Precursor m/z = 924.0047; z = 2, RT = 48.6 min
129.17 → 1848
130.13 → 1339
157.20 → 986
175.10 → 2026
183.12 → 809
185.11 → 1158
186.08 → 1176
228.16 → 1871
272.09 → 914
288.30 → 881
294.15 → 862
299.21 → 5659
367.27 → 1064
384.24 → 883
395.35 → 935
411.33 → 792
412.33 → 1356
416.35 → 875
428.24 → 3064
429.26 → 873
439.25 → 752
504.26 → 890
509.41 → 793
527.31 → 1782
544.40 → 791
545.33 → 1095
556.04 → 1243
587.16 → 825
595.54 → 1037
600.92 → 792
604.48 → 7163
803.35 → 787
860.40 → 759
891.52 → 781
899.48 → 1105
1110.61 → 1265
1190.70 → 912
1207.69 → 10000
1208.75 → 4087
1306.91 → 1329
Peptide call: INAIEVPPNAGPELEKR
How sure: 0.99
Modifications: none | Precursor mass error: -0.0 ppm | Intensity explained: 66% | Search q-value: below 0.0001 | Observed mass: 1845.995 Da | Residues the ladder does not order: I1-N2, P8-N9, A10-E13, L14-K16
Annotation:
* 175.10 = y1
* 545.33 = y4
* 899.48 = y8
* 1110.61 = y10
* 556.04 = y10²⁺
* 1207.69 = y11
* 604.48 = y11²⁺
* 1306.91 = y12
* 228.16 = b2
* 299.21 = b3
* 412.33 = b4
* 157.20 = y1-H2O
* 527.31 = y4-H2O
* 1190.70 = y11-NH3
* 595.54 = y11-H2O²⁺
* 395.35 = b4-NH3
* 384.24 = a4
* 1208.75 = y11 13C

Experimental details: The biological material was derived from Mycolicibacterium smegmatis. Sample conditions: material: whole cells; medium: Middlebrook 7H9; time: mid-exponential phase (OD600 0.8); genotype: wild type. Enzyme used for proteolysis: trypsin. MS instrument: Orbitrap Fusion. Fragment tolerance: 0.5 m/z.